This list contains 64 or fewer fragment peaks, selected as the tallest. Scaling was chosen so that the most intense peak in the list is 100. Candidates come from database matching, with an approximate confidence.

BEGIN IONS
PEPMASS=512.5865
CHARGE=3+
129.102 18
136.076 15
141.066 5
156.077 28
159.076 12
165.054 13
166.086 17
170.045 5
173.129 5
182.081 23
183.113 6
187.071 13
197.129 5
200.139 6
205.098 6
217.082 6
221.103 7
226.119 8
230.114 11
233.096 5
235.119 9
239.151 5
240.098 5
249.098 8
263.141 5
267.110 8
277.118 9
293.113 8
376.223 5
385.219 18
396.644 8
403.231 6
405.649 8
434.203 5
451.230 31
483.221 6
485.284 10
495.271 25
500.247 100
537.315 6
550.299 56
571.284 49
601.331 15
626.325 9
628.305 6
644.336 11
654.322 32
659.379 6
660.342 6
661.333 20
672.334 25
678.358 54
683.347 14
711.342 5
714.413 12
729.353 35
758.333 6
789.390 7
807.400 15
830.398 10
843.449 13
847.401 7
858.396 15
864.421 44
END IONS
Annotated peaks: 166.09 y1 +F | 451.23 y3 +RE | 226.12 y3^2 | 550.30 y4 +V | 678.36 y5 +Q | 807.40 y6 +E | 864.42 y7 +G | 385.22 b3 +RID | 500.25 b4 +D | 571.28 b5 +A | 672.33 b6 +T | 729.35 b7 +G | 858.40 b8 +E | 277.12 y2-18 | 434.20 y3-17 | 660.34 y5-18 | 661.33 y5-17 | 789.39 y6-18 | 847.40 y7-17 | 483.22 b4-17 | 654.32 b6-18 | 711.34 b7-18 | 644.34 a6 | 830.40 a8 | 141.07 internal TG-18 | 159.08 internal TG | 187.07 internal DA | 230.11 internal ATG
Sequences that fit:
1. RIDDATGEQVREF | 99%
Chemical formula: C64H102N20O24 | Share of listed intensity explained: 65% | Bond coverage: 9 of 12 | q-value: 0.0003 | Taxon: Caenorhabditis elegans | Order not shown by the fragments: R1-D3, R11-E12

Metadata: The sample is from Caenorhabditis elegans. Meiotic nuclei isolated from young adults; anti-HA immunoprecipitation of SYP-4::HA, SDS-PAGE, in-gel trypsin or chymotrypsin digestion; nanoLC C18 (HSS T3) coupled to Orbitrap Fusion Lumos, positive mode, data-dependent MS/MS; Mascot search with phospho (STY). Experimental condition: strain: syp-4::ha(ie29); gfp::cosa-1(meIs8); genotype: HA-tagged SYP-4, GFP-tagged COSA-1; material: meiotic nuclei from germline; time: young adult (48 hours after L1); medium: peptone-enriched nematode growth medium with E. coli OP50; treatment: bait: anti-HA antibody (SYP-4::HA); extract: anti-HA immunoprecipitation, in-gel digestion. enzyme=chymotrypsin.